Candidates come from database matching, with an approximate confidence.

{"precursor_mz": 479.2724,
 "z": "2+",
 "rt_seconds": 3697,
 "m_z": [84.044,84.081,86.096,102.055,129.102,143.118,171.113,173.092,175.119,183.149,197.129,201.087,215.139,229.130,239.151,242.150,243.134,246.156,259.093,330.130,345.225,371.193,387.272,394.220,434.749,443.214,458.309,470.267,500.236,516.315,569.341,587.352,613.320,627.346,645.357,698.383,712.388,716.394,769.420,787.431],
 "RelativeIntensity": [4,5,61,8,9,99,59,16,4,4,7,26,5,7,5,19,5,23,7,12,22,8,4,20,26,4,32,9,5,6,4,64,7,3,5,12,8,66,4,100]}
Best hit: GLAEELVRA (99%)
Calculated mass: 956.5291 Da
Explained intensity: 94%
Cleavages seen: 7 of 8
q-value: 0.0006
Protein: Pyruvate carboxylase, mitochondrial (PC, P11498)
Position in protein: 725-733
Observed mass: 956.530 Da
Order taken from the database: G1-L2
Fragment matches: {"787.431": "y7+", "143.118": "a2+", "716.394": "y6+", "587.352": "y5+", "86.096": "imm L/I", "171.113": "b2+", "458.309": "y4+", "434.749": "b8++", "201.087": "AE internal", "246.156": "y2+", "345.225": "y3+", "394.220": "y7++", "242.150": "b3+", "173.092": "AE-CO internal", "698.383": "y6-H2O+", "330.130": "AEE internal", "470.267": "precursor-H2O++", "371.193": "b4+", "102.055": "imm E", "712.388": "b7+", "259.093": "EE internal", "613.320": "b6+", "229.130": "y2-NH3+", "500.236": "b5+", "243.134": "EL internal", "215.139": "EL-CO internal", "569.341": "y5-H2O+", "84.044": "imm E-H2O", "769.420": "y7-H2O+", "443.214": "LAEE internal"}

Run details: The sample material stems from Homo sapiens. Conditions of this sample: run type: fraction series; strain: SK-N-MC expressing HLA-A*02:01; material: cells; health: Ewing sarcoma; treatment: interferon gamma; dose: 100 IU/mL; time: 24 h; extract: HLA class I peptides (bb7.2 immunoprecipitation); fraction: 1. No digest: the peptides were measured without adding a protease. Note that the data were acquired on Orbitrap Fusion with HCD fragmentation.